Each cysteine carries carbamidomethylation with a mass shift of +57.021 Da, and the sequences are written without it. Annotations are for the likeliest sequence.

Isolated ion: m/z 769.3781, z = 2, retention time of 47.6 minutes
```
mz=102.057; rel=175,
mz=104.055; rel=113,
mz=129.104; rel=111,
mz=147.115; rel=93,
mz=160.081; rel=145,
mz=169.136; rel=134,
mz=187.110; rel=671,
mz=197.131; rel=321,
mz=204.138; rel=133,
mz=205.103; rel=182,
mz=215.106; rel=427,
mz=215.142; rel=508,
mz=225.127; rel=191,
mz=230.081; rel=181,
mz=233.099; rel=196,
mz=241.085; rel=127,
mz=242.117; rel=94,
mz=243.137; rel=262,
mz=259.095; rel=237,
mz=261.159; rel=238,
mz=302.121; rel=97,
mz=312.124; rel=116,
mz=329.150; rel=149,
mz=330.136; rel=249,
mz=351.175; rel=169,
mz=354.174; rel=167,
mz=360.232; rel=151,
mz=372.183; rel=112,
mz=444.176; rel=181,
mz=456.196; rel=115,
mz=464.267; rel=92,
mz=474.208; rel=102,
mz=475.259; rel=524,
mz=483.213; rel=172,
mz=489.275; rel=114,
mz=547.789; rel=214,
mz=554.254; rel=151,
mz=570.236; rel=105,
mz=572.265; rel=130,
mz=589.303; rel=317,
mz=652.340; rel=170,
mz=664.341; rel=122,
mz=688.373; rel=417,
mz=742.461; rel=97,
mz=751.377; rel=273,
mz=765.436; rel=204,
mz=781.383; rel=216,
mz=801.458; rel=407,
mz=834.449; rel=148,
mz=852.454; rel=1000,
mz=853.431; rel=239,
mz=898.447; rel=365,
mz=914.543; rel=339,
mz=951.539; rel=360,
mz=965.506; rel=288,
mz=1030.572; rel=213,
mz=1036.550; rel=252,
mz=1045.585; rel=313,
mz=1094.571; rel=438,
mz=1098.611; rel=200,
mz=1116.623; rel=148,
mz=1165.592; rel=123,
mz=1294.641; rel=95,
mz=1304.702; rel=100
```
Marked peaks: immonium E at 102.057, immonium M at 104.055, y1-H2O at 129.104, y1 at 147.115, a2 at 187.110, y2 at 204.138, b2 at 215.106, b3-NH3 at 312.124, b3 at 329.150, y3 at 351.175, b4 at 444.176, y10++ at 547.789, y6 at 664.341, y7 at 751.377, y8-CH4SO at 834.449, y8 at 898.447, y10-CH4SO at 1030.572, y10 at 1094.571
Proposed peptide: DVNDPVFSAEIM[Oxidation]GK (confidence 99%)
Calculated mass: 1536.7130 Da
Bond coverage: 9 of 13
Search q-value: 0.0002
Further peaks fit a co-eluting peptide: ELEEALAEYEVNK (2+), giving b2 at 243.137, y2 at 261.159, y3 at 360.232, b3 at 372.183, y4 at 489.275, b5 at 572.265, y5 at 652.340, y6 at 781.383, y8 at 965.506, y9 at 1036.550, y10 at 1165.592, y11 at 1294.641

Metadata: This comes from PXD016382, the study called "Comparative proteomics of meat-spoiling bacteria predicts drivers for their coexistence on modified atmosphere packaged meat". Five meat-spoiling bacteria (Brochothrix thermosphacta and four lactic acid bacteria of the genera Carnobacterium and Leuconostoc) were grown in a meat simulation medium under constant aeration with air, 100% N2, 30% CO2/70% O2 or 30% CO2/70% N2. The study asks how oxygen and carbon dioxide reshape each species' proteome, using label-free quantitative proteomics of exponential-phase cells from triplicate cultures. The sample: material: bacterial cells; medium: meat simulation medium; time: exponential growth phase. Digested with trypsin. Tandem mass spectra were obtained on Q Exactive HF-X by means of HCD fragmentation.